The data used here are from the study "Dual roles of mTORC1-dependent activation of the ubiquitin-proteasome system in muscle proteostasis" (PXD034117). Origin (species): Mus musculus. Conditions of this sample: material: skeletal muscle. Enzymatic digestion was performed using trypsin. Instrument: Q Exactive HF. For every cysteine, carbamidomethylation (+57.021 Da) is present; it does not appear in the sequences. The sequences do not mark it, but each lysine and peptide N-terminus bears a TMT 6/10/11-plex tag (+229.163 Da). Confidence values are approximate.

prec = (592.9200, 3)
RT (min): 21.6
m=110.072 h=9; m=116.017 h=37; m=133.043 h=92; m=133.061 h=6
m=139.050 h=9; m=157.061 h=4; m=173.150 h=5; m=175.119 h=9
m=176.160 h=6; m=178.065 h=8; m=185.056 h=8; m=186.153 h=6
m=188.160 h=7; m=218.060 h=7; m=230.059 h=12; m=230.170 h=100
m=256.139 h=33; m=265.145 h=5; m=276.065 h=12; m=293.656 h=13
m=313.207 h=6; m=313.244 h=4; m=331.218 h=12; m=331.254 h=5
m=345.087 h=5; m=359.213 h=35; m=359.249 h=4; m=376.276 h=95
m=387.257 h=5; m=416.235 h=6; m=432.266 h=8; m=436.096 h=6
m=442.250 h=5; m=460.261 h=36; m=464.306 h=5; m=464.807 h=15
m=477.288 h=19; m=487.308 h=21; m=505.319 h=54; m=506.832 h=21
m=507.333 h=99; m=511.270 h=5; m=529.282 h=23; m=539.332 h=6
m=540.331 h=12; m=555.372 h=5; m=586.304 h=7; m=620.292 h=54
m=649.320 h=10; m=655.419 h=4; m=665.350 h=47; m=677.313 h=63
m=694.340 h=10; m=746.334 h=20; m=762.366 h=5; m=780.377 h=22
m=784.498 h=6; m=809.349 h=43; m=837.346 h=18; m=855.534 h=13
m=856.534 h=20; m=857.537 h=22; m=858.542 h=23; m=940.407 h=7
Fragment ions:
376.276  y1 +K
505.319  y2 +E
665.350  y3 +C
780.377  y4 +D
940.407  y5 +C
359.213  b1 +E
460.261  b2 +T
620.292  b3 +C
677.313  b4 +G
837.346  b5 +C
359.249  y1-NH3
487.308  y2-H2O
762.366  y4-H2O
442.250  b2-H2O
331.218  a1
432.266  a2
649.320  a4
809.349  a5
436.096  internal-CCD
133.043  imm(C(cam))
230.170  intact tag
Potential peptides:
1) ETCGCCDCEK, probability 99%
Modifications: only the fixed ones | Calculated mass: 1775.7353 Da | Precursor mass error: +1.6 ppm | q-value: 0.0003 | Species: Mus musculus | Neutral mass: 1775.738 Da